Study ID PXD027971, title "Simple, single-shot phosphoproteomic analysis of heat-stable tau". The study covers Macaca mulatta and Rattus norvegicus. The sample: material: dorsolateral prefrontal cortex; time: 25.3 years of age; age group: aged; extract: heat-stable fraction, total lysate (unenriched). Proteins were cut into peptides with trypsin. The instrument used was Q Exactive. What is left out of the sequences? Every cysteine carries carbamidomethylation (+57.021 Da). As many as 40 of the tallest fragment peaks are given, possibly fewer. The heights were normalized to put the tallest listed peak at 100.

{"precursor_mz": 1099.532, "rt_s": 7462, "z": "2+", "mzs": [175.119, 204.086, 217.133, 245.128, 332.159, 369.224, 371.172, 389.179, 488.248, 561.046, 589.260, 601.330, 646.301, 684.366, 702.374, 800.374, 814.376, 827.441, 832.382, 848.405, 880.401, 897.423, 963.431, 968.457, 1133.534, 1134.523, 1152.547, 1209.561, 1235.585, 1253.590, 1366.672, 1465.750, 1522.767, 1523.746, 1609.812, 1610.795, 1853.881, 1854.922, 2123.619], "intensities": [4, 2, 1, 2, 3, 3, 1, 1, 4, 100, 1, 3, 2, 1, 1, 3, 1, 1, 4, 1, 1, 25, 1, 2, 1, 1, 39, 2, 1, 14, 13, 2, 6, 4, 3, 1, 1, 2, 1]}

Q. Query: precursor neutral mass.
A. That works out to 2197.049 Da: (m/z − 1.00728) × 2.

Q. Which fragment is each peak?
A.
* 175.119 = y1
* 646.301 = y5
* 800.374 = y7
* 897.423 = y8
* 968.457 = y9
* 1152.547 = y11
* 1253.590 = y12
* 1366.672 = y13
* 1465.750 = y14
* 1522.767 = y15
* 1609.812 = y16
* 589.260 = b6
* 832.382 = b9
* 880.401 = y8-17
* 1134.523 = y11-18
* 1235.585 = y12-18
* 814.376 = b9-18
* 217.133 = PF-28 internal
* 245.128 = PF internal
* 332.159 = SPF internal
* 389.179 = PFSG internal
* 488.248 = PFSGV internal
* 601.330 = PFSGVL internal

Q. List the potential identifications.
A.
* ADASPFSGVLTPSAPPGPEMNR	very strong, 99%